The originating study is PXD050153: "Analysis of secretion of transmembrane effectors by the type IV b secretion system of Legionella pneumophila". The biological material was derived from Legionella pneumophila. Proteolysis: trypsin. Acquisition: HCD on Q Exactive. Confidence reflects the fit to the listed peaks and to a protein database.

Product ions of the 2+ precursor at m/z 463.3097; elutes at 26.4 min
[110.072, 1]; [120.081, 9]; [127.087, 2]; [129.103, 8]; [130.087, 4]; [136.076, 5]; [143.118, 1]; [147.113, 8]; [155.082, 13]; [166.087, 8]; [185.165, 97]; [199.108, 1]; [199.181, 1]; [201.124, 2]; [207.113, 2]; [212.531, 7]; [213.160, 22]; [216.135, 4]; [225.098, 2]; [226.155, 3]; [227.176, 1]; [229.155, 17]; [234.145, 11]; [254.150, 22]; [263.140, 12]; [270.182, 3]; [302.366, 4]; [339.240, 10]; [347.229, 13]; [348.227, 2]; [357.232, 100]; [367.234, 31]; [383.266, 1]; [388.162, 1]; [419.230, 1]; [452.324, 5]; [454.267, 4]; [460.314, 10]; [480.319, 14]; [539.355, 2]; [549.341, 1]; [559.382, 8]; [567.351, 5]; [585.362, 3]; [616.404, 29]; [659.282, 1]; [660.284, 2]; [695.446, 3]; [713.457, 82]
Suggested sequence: VIPGVIISK
Confidence: almost certain
Runners-up: none
Chemical formula: C44H80N10O11 | Intensity explained: 84% | Cleavages seen: 7 of 8 | From protein: Uncharacterized protein (C3928_07205, A0A0C9MJM3) | Location: 42-50 | Taxon: Legionella pneumophila
Annotated peaks: 127.087: PG-CO internal | 129.103: y1-H2O | 130.087: y1-NH3 | 147.113: y1 | 155.082: PG internal | 185.165: a2 | 199.181: II-CO internal | 201.124: IS internal | 213.160: b2 | 216.135: y2-H2O | 227.176: II internal | 234.145: y2 | 254.150: PGV internal | 270.182: GVI internal | 339.240: a4 | 347.229: y3 | 348.227: y7-H2O(2+) | 357.232: y7(2+) | 367.234: b4 | 383.266: GVII internal | 460.314: y4 | 480.319: PGVII internal | 559.382: y5 | 567.351: PGVIIS internal | 616.404: y6 | 695.446: y7-H2O | 713.457: y7